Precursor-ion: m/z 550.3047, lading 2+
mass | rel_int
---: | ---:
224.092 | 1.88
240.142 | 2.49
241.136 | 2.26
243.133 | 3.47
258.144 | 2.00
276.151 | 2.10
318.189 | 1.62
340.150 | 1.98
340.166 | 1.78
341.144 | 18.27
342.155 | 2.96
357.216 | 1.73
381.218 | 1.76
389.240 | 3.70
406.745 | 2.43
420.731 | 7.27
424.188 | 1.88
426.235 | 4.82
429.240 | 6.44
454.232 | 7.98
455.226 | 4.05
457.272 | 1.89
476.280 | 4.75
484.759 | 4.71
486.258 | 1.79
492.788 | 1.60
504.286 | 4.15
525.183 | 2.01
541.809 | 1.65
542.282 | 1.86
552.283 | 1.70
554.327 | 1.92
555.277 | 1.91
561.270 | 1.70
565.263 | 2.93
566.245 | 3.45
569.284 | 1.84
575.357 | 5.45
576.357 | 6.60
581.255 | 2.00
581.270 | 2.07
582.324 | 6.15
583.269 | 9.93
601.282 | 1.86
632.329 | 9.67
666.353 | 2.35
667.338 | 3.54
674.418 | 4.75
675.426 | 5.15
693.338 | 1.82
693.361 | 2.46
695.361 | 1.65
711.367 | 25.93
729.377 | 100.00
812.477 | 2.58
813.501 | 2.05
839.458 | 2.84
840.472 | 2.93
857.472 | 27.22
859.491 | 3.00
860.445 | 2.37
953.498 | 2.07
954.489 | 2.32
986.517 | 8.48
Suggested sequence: LEKPENLEK
Certainty: 0.99
Intensity explained: 66%
Cleavages seen: 6 of 8
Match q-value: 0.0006
Observed mass: 1098.595 Da
Residues the ladder does not order: E5-N6, L7-E8
Peak labels: 729.38 = y6, 857.47 = y7, 711.37 = b6, 341.14 = internal-PEN, 583.27 = internal-PENLE, 632.33 = y5, 986.52 = y8, 454.23 = internal-PENL, 420.73 = y7-NH3^2, 429.24 = y7^2, 484.76 = y8-H2O^2, 389.24 = y3, 243.13 = b2, 839.46 = y7-H2O, 693.36 = b6-H2O, 953.50 = b8, 258.14 = y2-H2O, 486.26 = y4-NH3

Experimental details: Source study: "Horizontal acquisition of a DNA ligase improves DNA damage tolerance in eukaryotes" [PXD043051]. Sampled organism(s): Adineta vaga. The sample: material: whole animal soluble protein extract. Cleaved with trypsin. Mass spectrometer used: timsTOF Pro.